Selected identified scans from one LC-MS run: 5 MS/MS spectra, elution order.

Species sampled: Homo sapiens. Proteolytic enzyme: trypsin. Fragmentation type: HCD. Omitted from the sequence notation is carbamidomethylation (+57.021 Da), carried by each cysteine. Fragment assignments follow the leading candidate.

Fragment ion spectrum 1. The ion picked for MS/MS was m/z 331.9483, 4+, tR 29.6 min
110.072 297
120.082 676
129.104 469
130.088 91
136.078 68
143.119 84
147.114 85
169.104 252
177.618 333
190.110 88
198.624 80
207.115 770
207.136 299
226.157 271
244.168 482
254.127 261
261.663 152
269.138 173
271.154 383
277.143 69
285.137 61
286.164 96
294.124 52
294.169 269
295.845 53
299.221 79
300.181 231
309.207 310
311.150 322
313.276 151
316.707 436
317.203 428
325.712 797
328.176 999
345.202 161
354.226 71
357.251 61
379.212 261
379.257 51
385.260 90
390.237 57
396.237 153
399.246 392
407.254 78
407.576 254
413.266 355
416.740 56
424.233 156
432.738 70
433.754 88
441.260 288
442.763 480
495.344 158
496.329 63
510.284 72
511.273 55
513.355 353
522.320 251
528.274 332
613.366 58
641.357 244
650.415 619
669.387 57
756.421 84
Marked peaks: 147.114 -> y1, 244.168 -> y2, 357.251 -> y3, 513.355 -> y4, 650.415 -> y5, 325.712 -> y5++, 399.246 -> y6++, 442.763 -> y7++, 271.154 -> b2, 136.078 -> b2++, 328.176 -> b3, 441.260 -> b4, 129.104 -> y1-H2O, 130.088 -> y1-NH3, 226.157 -> y2-H2O, 495.344 -> y4-H2O, 496.329 -> y4-NH3, 433.754 -> y7-H2O++, 254.127 -> b2-NH3, 311.150 -> b3-NH3, 424.233 -> b4-NH3, 510.284 -> b5-H2O, 300.181 -> a3, 413.266 -> a4, 285.137 -> int(FH), 294.169 -> int(HR), 407.254 -> int(HRL), 528.274 -> int(SFHR), 110.072 -> H immonium, 120.082 -> F immonium
Putative peptide: NRGISFHRLPK
Certainty: 0.99
Close rivals: none

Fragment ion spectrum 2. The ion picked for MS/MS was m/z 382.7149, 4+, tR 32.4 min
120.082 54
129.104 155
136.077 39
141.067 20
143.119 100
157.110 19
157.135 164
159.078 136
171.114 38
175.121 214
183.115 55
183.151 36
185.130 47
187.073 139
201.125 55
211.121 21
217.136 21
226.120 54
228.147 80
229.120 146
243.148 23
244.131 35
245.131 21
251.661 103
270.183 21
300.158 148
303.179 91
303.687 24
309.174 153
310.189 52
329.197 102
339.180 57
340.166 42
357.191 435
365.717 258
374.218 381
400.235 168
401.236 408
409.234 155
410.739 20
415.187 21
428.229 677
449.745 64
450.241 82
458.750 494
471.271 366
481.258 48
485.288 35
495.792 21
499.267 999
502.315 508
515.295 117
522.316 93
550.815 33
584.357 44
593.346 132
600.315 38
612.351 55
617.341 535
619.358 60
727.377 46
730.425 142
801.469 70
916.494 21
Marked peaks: 175.121 -> y1, 303.179 -> y2, 374.218 -> y3, 502.315 -> y4, 251.661 -> y4++, 617.341 -> y5, 309.174 -> y5++, 730.425 -> y6, 365.717 -> y6++, 801.469 -> y7, 401.236 -> y7++, 916.494 -> y8, 458.750 -> y8++, 515.295 -> y9++, 550.815 -> y10++, 228.147 -> b2, 357.191 -> b3, 428.229 -> b4, 499.267 -> b5, 612.351 -> b6, 727.377 -> b7, 157.110 -> y1-H2O, 485.288 -> y4-NH3, 243.148 -> y4-NH3++, 600.315 -> y5-NH3, 449.745 -> y8-H2O++, 450.241 -> y8-NH3++, 211.121 -> b2-NH3, 339.180 -> b3-H2O, 340.166 -> b3-NH3, 481.258 -> b5-H2O, 329.197 -> a3, 400.235 -> a4, 471.271 -> a5, 584.357 -> a6, 157.135 -> int(AL-CO), 159.078 -> int(DA-CO), 185.130 -> int(AL), 187.073 -> int(DA), 201.125 -> int(LD-CO), 229.120 -> int(LD), 244.131 -> int(DK), 300.158 -> int(ALD), 415.187 -> int(DALD)
Putative peptide: RAEAALDALDKAQR
Certainty: 0.99
Close rivals: none

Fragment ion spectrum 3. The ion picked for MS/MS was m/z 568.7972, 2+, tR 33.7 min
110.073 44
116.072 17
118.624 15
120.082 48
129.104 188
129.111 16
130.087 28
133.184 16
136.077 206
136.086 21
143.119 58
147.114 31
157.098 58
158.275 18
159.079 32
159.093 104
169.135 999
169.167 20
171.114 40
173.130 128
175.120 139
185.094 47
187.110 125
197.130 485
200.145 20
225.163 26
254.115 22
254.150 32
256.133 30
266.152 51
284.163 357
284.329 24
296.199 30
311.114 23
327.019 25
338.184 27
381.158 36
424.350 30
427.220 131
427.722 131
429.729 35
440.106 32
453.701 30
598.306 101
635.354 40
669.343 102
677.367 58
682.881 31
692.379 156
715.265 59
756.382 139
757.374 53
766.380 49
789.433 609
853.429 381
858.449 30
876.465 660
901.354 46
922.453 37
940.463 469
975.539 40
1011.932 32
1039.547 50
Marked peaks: 175.120 -> y1, 598.306 -> y4, 669.343 -> y5, 756.382 -> y6, 853.429 -> y7, 427.220 -> y7++, 940.463 -> y8, 197.130 -> b2, 284.163 -> b3, 692.379 -> y6-CH4SO, 789.433 -> y7-CH4SO, 876.465 -> y8-CH4SO, 922.453 -> y8-H2O, 975.539 -> y9-CH4SO, 266.152 -> b3-H2O, 169.135 -> a2, 157.098 -> int(SP-CO), 159.079 -> int(SA), 185.094 -> int(SP), 187.110 -> int(VS), 256.133 -> int(PSA), 136.077 -> Y immonium, 427.722 -> y7++ 13C
Putative peptide: PVSPSAYM[+15.9949]LR
Certainty: 0.99
Close rivals: none

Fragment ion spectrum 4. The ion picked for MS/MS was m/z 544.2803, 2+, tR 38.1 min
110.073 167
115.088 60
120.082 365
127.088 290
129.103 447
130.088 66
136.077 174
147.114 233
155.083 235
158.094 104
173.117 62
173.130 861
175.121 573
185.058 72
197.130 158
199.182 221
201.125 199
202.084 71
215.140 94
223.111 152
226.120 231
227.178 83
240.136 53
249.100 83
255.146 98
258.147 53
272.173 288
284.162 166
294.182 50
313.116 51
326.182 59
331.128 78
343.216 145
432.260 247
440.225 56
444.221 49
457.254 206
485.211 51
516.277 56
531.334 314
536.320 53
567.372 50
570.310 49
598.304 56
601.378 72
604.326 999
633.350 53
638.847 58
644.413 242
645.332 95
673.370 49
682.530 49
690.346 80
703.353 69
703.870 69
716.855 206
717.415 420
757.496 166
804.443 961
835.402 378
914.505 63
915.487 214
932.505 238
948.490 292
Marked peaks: 175.121 -> y1, 272.173 -> y2, 343.216 -> y3, 457.254 -> y4, 604.326 -> y5, 717.415 -> y6, 804.443 -> y7, 932.505 -> y8, 155.083 -> b2, 158.094 -> y1-NH3, 326.182 -> y3-NH3, 440.225 -> y4-NH3, 127.088 -> a2, 255.146 -> a3, 173.130 -> int(SL-CO), 201.125 -> int(SL), 226.120 -> int(PQ), 120.082 -> F immonium
Putative peptide: GPQSLFNAPR isolated at M+1
Certainty: 0.85
Close rivals: none

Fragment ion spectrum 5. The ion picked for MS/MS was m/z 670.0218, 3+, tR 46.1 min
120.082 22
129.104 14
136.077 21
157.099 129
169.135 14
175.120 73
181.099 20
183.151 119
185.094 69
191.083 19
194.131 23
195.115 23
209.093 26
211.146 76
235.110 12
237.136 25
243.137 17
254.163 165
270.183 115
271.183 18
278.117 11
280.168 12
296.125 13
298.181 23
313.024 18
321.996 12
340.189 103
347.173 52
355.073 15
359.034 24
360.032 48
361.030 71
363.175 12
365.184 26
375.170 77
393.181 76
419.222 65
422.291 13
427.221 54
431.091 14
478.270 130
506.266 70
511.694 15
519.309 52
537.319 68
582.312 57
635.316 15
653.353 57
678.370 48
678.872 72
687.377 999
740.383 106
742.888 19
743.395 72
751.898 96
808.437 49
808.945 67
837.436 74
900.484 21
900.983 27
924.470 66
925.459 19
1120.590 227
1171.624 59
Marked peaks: 175.120 -> y1, 582.312 -> y4, 653.353 -> y5, 740.383 -> y6, 837.436 -> y7, 419.222 -> y7++, 924.470 -> y8, 1120.590 -> y10, 687.377 -> y12++, 751.898 -> y13++, 808.437 -> y14++, 900.484 -> y16++, 209.093 -> b2, 296.125 -> b3, 393.181 -> b4, 506.266 -> b5, 635.316 -> b6, 1171.624 -> b11, 678.370 -> y12-H2O++, 678.872 -> y12-NH3++, 742.888 -> y13-H2O++, 191.083 -> b2-H2O, 278.117 -> b3-H2O, 375.170 -> b4-H2O, 181.099 -> a2, 365.184 -> a4, 478.270 -> a5, 157.099 -> int(PS-CO), 183.151 -> int(PL-CO), 185.094 -> int(PS), 211.146 -> int(PL), 235.110 -> int(AY), 243.137 -> int(LE), 254.163 -> int(PR), 280.168 -> int(SPL-H2O), 298.181 -> int(SPL), 340.189 -> int(PLE), 427.221 -> int(SPLE), 537.319 -> int(PRPVS), 136.077 -> Y immonium, 808.945 -> y14++ 13C, 900.983 -> y16++ 13C
Putative peptide: [-17.0265]-QPSPLEPRPVSPSAYMLR
Certainty: 0.99
Close rivals: none